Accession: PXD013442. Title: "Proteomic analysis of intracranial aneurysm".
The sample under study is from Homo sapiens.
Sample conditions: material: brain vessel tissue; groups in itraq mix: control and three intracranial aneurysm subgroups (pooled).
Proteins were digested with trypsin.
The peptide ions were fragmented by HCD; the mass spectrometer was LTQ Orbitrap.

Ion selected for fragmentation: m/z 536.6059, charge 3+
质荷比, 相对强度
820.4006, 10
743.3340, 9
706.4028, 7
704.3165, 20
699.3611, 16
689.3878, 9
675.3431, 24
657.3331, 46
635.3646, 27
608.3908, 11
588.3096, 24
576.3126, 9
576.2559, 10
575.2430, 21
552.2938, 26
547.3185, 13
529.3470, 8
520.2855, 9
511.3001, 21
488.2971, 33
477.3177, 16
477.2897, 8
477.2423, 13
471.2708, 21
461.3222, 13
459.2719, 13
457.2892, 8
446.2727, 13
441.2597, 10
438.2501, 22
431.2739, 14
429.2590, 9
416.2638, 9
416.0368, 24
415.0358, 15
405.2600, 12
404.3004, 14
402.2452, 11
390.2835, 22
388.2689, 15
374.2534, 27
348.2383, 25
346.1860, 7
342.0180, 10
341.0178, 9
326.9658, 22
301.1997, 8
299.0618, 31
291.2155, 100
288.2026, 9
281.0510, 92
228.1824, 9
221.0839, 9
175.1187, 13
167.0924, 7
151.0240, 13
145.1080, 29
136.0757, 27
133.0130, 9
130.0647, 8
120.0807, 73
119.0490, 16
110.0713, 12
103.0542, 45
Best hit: (itraq4)-NSLESYAFNM(ox)K(itraq4)
Confidence in the match: high
Close rivals: nothing close
Mods: an iTRAQ 4-plex tag on the N-terminus, oxidation on M10 and an iTRAQ 4-plex tag on K11 | Chemical formula: C65[13C]6H110N16[15N]2O22S | Mass error: +3.3 ppm | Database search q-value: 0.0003 | Taxon: Homo sapiens | Neutral mass: 1606.796 Da
Fragment matches: imm(F) = 120.0807; imm(Y) = 136.0757; cleaved tag = 145.1080; y1 = 291.2155; b2 = 346.1860; y2-CH4SO = 374.2534; a3 = 431.2739; y2 = 438.2501; b3-H2O = 441.2597; b3 = 459.2719; y3-CH4SO = 488.2971; y3 = 552.2938; b4 = 588.3096; y4-CH4SO = 635.3646; b5-H2O = 657.3331; b5 = 675.3431; y4 = 699.3611; y5-CH4SO = 706.4028; b6-H2O = 820.4006